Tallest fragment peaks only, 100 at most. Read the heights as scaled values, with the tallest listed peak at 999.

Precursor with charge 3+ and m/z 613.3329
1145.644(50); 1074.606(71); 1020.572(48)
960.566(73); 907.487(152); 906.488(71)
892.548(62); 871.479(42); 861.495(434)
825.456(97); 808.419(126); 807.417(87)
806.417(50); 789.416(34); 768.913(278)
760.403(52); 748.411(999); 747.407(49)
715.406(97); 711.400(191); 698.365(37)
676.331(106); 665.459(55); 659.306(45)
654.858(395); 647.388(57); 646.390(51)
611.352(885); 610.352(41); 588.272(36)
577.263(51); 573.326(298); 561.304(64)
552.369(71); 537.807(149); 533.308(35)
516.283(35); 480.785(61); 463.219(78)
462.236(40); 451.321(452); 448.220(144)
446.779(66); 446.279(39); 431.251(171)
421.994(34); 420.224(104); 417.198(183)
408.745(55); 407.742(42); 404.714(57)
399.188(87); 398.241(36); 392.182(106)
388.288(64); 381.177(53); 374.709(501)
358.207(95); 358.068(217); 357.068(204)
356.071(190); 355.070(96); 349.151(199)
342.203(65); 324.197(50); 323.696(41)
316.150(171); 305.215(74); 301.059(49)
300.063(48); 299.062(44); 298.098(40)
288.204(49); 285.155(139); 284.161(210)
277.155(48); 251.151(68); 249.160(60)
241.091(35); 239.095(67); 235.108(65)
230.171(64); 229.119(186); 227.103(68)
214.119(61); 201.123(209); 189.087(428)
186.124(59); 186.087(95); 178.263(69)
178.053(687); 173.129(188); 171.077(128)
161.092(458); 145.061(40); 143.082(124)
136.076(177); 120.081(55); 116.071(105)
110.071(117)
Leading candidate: TSLDLYANVIHC(cam)K(tmtpro) (confident, 99%)
Modified residues: carbamidomethylation on C12 and a TMTpro tag on K13 | Chemical formula: C75[13C]7H133N19[15N]2O24S | Theoretical neutral mass: 1836.9729 Da | Share of listed intensity explained: 67% | Cleavages seen: 11 of 12 | Protein's organism: Mus musculus | Residues whose order the peaks leave open: T1-S2
Assignments:
ion	m/z
imm(H)	110.071
imm(Y)	136.076
a(2)	161.092
b(2)-H2O	171.077
SL-CO internal	173.129
AN internal	186.087
NV-CO internal	186.124
b(2)	189.087
SL internal	201.123
NV internal	214.119
LD internal	229.119
YA internal	235.108
LY-CO internal	249.160
IH internal	251.151
LY internal	277.155
b(3)-H2O	284.161
ANV internal	285.155
HC(cam) internal	298.098
tag ion	305.215
SLD internal	316.150
LDL internal	342.203
YAN internal	349.151
y(3)++	374.709
DLY internal	392.182
ANVI internal	398.241
b(4)-H2O	399.188
b(4)	417.198
y(4)++	431.251
YANV internal	448.220
y(1)	451.321
LYAN internal	462.236
DLYA internal	463.219
y(5)++	480.785
y(6)++	537.807
y(7)++	573.326
y(2)	611.352
y(8)++	654.858
y(9)++	711.400
y(3)	748.411
y(10)-NH3++	760.403
y(10)++	768.913
y(11)++	825.456
y(4)	861.495
y(5)	960.566
y(6)	1074.606
y(7)	1145.644

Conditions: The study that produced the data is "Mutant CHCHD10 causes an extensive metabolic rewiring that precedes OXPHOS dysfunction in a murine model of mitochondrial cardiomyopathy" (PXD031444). This one is from Mus musculus. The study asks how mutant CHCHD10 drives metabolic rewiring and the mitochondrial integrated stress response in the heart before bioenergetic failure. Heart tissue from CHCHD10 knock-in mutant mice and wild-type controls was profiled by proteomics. Sample conditions: material: heart. Digestion was done with trypsin. MS instrument: Orbitrap Fusion Lumos | fragmentation: HCD.